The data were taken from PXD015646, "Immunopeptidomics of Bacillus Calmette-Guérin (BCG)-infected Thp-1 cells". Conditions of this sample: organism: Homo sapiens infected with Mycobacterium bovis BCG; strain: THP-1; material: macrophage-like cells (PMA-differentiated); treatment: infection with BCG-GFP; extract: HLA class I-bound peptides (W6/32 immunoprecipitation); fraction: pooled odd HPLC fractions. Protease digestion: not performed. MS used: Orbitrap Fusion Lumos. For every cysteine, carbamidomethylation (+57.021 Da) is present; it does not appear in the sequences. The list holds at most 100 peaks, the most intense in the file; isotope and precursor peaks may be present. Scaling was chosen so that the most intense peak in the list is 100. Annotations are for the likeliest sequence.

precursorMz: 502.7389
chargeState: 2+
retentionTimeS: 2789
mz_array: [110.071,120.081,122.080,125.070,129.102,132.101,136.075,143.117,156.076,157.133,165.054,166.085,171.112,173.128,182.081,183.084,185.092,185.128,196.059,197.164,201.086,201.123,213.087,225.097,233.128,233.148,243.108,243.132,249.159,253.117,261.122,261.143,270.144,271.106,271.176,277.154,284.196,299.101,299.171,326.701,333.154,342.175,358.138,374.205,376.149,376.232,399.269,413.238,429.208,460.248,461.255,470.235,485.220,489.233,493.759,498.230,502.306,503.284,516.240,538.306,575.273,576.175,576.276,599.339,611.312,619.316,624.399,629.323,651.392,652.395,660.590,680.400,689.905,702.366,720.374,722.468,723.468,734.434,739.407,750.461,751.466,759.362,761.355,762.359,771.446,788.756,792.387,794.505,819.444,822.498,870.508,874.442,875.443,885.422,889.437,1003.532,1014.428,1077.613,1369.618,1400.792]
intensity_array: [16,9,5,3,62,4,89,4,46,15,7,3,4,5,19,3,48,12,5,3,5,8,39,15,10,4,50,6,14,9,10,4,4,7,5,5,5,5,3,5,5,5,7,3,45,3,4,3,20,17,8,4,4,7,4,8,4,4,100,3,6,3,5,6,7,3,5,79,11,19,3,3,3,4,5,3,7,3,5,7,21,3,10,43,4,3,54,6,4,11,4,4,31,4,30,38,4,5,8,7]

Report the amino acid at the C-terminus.
Residue: histidine (H).

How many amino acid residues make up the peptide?
A total of 9 residues.

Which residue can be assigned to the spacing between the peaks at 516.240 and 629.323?
That is a gap of 113.083, so it matches leucine or isoleucine (L/I) (residue mass 113.084).

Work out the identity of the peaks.
- 110.07: immonium H
- 136.08: immonium Y
- 156.08: y(1)
- 173.13: internal LS-CO
- 185.09: a(2)
- 201.12: internal LS
- 213.09: b(2)
- 225.10: y(2)-H2O
- 233.13: internal PY-CO
- 243.11: y(2)
- 249.16: internal YL-CO
- 261.12: internal PY
- 277.15: internal YL
- 342.18: y(3)
- 358.14: b(3)-H2O
- 374.21: internal PYL
- 376.15: b(3)
- 429.21: y(4)
- 489.23: b(4)
- 498.23: y(5)-H2O
- 516.24: y(5)
- 611.31: y(6)-H2O
- 629.32: y(6)
- 762.36: b(7)
- 792.39: y(7)
- 889.44: y(8)

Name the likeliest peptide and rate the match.
DPYLSSVSH 0.99

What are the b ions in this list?
b2, b3, b4 and b7.

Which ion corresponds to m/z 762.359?
The signal at m/z 762.359 is annotated b(7): the first 7 residues (DPYLSSV), charge 1+.

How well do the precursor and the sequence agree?
From the calculated m/z, 502.7378, an error of +2.2 ppm follows.